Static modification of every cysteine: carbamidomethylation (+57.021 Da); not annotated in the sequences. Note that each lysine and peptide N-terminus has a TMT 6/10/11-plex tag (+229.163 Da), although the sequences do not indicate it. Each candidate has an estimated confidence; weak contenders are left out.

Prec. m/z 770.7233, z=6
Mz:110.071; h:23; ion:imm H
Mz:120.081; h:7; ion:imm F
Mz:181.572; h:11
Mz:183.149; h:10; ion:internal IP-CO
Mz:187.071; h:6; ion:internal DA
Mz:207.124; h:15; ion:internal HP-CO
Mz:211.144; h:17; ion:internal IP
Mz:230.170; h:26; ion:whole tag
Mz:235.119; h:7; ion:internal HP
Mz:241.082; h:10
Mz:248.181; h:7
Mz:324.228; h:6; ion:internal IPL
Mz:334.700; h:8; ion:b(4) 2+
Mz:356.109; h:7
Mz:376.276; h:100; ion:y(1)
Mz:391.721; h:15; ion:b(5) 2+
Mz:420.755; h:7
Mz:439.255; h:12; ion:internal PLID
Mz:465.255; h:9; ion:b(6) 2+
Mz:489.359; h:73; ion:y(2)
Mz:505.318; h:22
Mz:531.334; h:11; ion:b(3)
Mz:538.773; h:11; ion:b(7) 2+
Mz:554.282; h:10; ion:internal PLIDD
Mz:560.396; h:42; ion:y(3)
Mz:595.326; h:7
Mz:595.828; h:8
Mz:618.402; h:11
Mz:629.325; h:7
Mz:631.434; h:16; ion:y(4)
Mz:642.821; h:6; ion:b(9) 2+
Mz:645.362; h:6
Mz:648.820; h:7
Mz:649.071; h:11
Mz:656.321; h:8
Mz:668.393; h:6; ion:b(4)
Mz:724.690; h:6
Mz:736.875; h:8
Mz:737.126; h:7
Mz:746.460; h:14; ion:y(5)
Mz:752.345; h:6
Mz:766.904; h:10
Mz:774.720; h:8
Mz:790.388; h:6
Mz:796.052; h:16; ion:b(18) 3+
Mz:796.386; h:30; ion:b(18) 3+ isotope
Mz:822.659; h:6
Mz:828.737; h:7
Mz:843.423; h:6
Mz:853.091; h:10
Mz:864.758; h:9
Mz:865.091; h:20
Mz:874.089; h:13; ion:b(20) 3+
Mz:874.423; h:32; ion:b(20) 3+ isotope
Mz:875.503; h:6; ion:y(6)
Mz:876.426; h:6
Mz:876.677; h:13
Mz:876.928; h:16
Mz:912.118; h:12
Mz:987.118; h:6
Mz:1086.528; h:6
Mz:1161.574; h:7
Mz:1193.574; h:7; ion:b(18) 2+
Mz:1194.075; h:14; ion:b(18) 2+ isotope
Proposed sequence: TSIHNFM[Oxidation]AHPEFRIEDSQPHIPLIDDTDLEEDAALK (prob. 0.90)
Molecular formula: C198[13C]8H318N50[15N]2O66S; Calculated mass: 4618.3056 Da; Precursor error: -2.0 ppm; Bond coverage: 14 of 35; Organism: Mus musculus; Residues the ladder does not order: T1-I3, A8-H9, P10-Q18, P19-H20, I21-E30

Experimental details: The sample was obtained from Mus musculus. The sample: strain: C57BL/6J background; material: hippocampus; time: postnatal day 20; extract: total proteome (phospho-enrichment flow-through), high-pH reversed-phase fraction; tmt mix: 5 control and 5 Ndr1/2 double knockout hippocampi; fraction: high-pH fraction 4. The proteins underwent trypsin digestion. Instrument used: Orbitrap Eclipse. Fragmentation used: HCD.